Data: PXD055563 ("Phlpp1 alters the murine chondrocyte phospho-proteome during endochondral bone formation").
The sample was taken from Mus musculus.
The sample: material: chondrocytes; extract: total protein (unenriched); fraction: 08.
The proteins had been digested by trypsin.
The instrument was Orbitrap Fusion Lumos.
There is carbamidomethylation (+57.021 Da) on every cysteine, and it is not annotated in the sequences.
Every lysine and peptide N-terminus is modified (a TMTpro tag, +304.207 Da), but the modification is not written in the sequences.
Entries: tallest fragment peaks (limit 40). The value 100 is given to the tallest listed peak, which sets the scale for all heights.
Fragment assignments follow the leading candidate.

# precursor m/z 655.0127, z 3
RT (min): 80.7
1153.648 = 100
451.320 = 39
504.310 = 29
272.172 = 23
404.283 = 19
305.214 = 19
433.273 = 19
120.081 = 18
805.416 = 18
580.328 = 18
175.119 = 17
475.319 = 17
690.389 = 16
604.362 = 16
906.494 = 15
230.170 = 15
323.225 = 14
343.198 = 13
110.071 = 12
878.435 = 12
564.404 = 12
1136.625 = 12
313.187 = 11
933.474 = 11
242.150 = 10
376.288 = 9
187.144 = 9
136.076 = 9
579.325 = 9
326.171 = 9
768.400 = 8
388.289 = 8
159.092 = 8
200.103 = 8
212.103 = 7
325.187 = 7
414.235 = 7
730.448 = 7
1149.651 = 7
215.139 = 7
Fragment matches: 451.32 = y1 +K, 564.40 = y2 +L, 433.27 = b1 +Q, 504.31 = b2 +A, 690.39 = b3 +W, 805.42 = b4 +D, 933.47 = b5 +Q, 159.09 = imm(W), 305.21 = tag ion
Proposed sequence: QAWDQMM[Oxidation]STLK 0.50; or QAWDQM[Oxidation]MSTLK 0.45
Protein: Myb-binding protein 1A (Mybbp1a, Q7TPV4); Protein positions: 569-579; Species: Mus musculus; Precursor neutral mass: 1962.016 Da